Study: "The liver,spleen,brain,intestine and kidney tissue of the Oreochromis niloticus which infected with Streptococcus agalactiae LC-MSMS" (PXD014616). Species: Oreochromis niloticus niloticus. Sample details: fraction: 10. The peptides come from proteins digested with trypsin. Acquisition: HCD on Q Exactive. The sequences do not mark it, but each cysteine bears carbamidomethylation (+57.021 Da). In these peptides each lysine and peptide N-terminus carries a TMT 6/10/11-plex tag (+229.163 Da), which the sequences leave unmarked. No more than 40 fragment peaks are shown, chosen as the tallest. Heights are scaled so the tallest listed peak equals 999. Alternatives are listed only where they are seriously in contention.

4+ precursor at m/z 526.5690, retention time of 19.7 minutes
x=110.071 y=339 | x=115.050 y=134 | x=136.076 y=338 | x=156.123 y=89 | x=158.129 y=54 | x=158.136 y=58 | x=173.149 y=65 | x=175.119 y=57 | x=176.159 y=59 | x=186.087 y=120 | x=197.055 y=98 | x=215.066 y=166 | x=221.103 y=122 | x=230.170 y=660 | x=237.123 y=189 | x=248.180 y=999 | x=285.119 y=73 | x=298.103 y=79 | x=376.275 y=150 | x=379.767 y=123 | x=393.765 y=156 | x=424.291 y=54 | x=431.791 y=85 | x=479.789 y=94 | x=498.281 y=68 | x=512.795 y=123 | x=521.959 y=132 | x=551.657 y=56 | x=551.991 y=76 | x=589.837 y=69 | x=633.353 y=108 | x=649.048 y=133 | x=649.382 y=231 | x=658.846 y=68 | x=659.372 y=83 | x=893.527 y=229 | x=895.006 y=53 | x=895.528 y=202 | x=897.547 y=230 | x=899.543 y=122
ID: KAQPNEDEKK
Confidence: 90%
Also possible: none found
PTMs: only the fixed ones; Theoretical neutral mass: 2102.2507 Da; Intensity explained: 18%; Cleavages seen: 3 of 9; From protein: Cofilin 1 (CFL1, I3JDA8); Protein's organism: Oreochromis niloticus; Precursor neutral mass: 2102.247 Da; Order not shown by the fragments: K1-Q3, P4-D7, E8-K9
Assigned peaks: 230.17 [intact tag], 376.28 [y1], 393.77 [b3²⁺], 431.79 [y3²⁺], 659.37 [y7²⁺]